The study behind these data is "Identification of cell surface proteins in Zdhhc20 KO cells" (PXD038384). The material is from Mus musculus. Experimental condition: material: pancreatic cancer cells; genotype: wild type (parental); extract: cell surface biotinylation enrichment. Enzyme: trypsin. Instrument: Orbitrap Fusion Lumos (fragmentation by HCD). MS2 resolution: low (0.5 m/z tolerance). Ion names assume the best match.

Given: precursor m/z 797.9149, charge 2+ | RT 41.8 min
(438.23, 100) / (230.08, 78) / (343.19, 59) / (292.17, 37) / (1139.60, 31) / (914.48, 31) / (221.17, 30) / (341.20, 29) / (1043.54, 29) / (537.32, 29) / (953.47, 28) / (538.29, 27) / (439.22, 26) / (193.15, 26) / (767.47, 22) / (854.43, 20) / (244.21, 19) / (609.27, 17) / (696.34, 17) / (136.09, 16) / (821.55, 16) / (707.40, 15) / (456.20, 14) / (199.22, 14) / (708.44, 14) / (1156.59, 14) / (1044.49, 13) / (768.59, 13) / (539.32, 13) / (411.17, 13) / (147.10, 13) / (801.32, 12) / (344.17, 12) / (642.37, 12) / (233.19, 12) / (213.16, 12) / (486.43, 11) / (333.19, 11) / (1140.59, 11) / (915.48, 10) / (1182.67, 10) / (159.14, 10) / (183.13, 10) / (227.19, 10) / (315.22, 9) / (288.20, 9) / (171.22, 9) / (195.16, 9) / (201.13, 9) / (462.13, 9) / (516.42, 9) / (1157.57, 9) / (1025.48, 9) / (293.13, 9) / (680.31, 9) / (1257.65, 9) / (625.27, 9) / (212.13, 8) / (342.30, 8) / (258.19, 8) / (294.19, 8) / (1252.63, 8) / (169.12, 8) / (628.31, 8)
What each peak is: y(1) at 147.10; W immonium at 159.14; b(2)-H2O at 212.13; b(2) at 230.08; y(2) at 244.21; a(3) at 315.22; y(3) at 341.20; b(3) at 343.19; y(4) at 438.23; b(4) at 456.20; y(5) at 539.32; b(5)-NH3 at 625.27; b(5) at 642.37; y(6)-H2O at 707.40; y(7) at 854.43; y(8) at 953.47; y(9) at 1139.60; y(9) isotope at 1140.59; y(10) at 1252.63
Rank 1: DNLLWVEWTPPPK (very high, 99%)
Calculated monoisotopic mass: 1593.8191 Da | Share of listed intensity explained: 43% | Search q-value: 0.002 | From protein: Interleukin-6 receptor subunit beta (Il6st, Q00560) | Taxon: Mus musculus